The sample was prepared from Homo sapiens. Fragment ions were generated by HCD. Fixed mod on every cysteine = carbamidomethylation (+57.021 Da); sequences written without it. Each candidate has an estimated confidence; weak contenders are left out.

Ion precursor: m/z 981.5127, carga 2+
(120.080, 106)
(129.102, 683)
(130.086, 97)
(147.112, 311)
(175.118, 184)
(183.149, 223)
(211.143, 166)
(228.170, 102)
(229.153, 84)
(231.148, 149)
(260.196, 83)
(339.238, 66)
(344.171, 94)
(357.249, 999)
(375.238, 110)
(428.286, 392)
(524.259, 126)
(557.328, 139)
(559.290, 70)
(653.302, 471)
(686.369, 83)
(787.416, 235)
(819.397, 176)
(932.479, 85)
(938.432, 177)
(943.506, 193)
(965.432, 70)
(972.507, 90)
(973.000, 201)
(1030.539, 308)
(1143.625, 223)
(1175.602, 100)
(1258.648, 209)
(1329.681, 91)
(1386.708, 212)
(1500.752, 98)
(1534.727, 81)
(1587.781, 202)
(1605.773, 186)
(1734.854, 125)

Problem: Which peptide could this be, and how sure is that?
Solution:
- KVFSNGADLSGVTEEAPLK | high, 99%

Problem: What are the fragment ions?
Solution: Imm-F 120.080, y1-H2O 129.102, y1-NH3 130.086, y1 147.112, b2-NH3 211.143, b2 228.170, y2 260.196, y3-H2O 339.238, y3 357.249, b3 375.238, y4 428.286, y5 557.328, b5-NH3 559.290, y6 686.369, y7 787.416, b8 819.397, b9 932.479, y9 943.506, precursor-H2O++ 972.507, precursor-NH3++ 973.000, y10 1030.539, y11 1143.625, b12 1175.602, y12 1258.648, y13 1329.681, y14 1386.708, y15 1500.752, b15 1534.727, y16 1587.781, b16 1605.773, y17 1734.854

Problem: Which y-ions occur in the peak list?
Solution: y1, y2, y3, y4, y5, y6, y7, y9, y10, y11, y12, y13, y14, y15, y16 and y17.

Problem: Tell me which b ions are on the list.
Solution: b2, b3, b8, b9, b12, b15 and b16.